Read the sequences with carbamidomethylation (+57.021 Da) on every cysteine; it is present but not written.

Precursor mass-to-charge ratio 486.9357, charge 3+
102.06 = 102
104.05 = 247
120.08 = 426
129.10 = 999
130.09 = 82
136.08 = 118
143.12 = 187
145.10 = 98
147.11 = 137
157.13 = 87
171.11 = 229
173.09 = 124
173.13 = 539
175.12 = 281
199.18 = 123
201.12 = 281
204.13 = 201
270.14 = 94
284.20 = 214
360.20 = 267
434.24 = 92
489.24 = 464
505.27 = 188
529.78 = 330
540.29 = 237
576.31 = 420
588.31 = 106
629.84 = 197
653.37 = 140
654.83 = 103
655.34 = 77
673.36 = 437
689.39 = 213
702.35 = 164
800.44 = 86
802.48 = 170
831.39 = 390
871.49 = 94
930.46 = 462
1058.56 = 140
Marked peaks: 175.12 is y1, 360.20 is y3, 489.24 is y4, 588.31 is y5, 702.35 is y6, 831.39 is y7, 930.46 is y8, 1058.56 is y9, 529.78 is y9 2+, 629.84 is y11 2+, 673.36 is y12 2+, 201.12 is b2, 871.49 is b8, 270.14 is b3-H2O, 173.13 is a2, 102.06 is imm. E
Match: LSSIKVENVEANR
Conf.: 99%
Molecular formula: C61H107N19O22
Matched intensity: 47%
Backbone bonds with an ion: 10 of 12
Protein match: Fructose-bisphosphate aldolase (AXG93_4324s1250, A0A176VZW8)
Residues: 40-52
Species: Marchantia polymorpha
Neutral mass: 1457.785 Da

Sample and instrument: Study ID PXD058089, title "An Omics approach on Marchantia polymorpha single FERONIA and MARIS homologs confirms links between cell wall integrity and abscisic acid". The sample was prepared from Marchantia polymorpha. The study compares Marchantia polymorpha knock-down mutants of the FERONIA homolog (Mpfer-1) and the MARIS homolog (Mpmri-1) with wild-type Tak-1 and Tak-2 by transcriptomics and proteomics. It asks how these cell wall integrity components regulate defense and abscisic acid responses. The sample: run type: fraction series; material: thallus with rhizoids; pooled conditions: Tak-1, Tak-2, Mpfer-1, Mpmri-1; extract: strong cation exchange fractionation; fraction: SCX fraction 8. The protease used was trypsin. MS instrument: Q Exactive Plus | fragmentation: HCD.